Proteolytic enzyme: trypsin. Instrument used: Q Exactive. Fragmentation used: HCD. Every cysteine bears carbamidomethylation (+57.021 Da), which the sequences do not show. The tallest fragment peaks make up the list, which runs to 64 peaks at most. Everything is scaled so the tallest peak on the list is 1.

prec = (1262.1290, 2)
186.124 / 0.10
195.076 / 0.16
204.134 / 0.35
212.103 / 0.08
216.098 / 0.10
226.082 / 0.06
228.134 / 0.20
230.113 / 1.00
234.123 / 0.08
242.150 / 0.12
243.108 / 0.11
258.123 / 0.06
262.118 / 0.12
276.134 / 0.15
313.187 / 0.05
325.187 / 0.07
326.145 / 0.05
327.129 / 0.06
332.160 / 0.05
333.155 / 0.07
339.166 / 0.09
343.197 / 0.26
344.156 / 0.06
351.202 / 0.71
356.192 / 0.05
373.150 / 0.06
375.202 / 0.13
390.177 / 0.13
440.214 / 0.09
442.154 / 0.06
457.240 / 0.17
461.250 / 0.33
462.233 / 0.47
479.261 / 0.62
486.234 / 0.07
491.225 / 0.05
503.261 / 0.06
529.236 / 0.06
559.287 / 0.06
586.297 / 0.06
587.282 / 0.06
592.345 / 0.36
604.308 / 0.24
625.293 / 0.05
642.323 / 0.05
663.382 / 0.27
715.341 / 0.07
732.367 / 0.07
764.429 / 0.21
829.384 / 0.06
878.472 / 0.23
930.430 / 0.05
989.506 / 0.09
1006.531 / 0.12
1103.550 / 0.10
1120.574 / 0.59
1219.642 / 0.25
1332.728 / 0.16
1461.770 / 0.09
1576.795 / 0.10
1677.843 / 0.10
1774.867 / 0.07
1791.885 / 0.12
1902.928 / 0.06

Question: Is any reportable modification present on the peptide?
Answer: No, none to report.

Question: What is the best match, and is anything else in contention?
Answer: TQLNFQNTDELVNQNTAIQFGK (secure, 99%)

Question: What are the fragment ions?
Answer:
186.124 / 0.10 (y2-H2O)
195.076 / 0.16 (?)
204.134 / 0.35 (y2)
212.103 / 0.08 (b2-H2O)
216.098 / 0.10 (int NT)
226.082 / 0.06 (?)
228.134 / 0.20 (int LN)
230.113 / 1.00 (b2)
234.123 / 0.08 (int NF-CO)
242.150 / 0.12 (int QL)
243.108 / 0.11 (int QN)
258.123 / 0.06 (?)
262.118 / 0.12 (int NF)
276.134 / 0.15 (int FQ)
313.187 / 0.05 (int AIQ)
325.187 / 0.07 (b3-H2O)
326.145 / 0.05 (int QNT-H2O)
327.129 / 0.06 (?)
332.160 / 0.05 (?)
333.155 / 0.07 (int QFG)
339.166 / 0.09 (?)
343.197 / 0.26 (b3)
344.156 / 0.06 (int QNT)
351.202 / 0.71 (y3)
356.192 / 0.05 (int QLN)
373.150 / 0.06 (?)
375.202 / 0.13 (int LNF)
390.177 / 0.13 (int NFQ)
440.214 / 0.09 (b4-NH3)
442.154 / 0.06 (?)
457.240 / 0.17 (b4)
461.250 / 0.33 (y4-H2O)
462.233 / 0.47 (y4-NH3)
479.261 / 0.62 (y4)
486.234 / 0.07 (?)
491.225 / 0.05 (int FQNT)
503.261 / 0.06 (int QLNF)
529.236 / 0.06 (?)
559.287 / 0.06 (?)
586.297 / 0.06 (b5-H2O)
587.282 / 0.06 (b5-NH3)
592.345 / 0.36 (y5)
604.308 / 0.24 (b5)
625.293 / 0.05 (?)
642.323 / 0.05 (?)
663.382 / 0.27 (y6)
715.341 / 0.07 (b6-NH3)
732.367 / 0.07 (b6)
764.429 / 0.21 (y7)
829.384 / 0.06 (b7-NH3)
878.472 / 0.23 (y8)
930.430 / 0.05 (b8-NH3)
989.506 / 0.09 (y9-NH3)
1006.531 / 0.12 (y9)
1103.550 / 0.10 (y10-NH3)
1120.574 / 0.59 (y10)
1219.642 / 0.25 (y11)
1332.728 / 0.16 (y12)
1461.770 / 0.09 (y13)
1576.795 / 0.10 (y14)
1677.843 / 0.10 (y15)
1774.867 / 0.07 (y16-NH3)
1791.885 / 0.12 (y16)
1902.928 / 0.06 (y17-NH3)

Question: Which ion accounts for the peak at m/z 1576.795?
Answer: The signal at m/z 1576.795 corresponds to y14, namely the last 14 residues (DELVNQNTAIQFGK), charge 1+.

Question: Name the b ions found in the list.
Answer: b2, b3, b4, b5 and b6.

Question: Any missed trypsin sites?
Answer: No site was missed.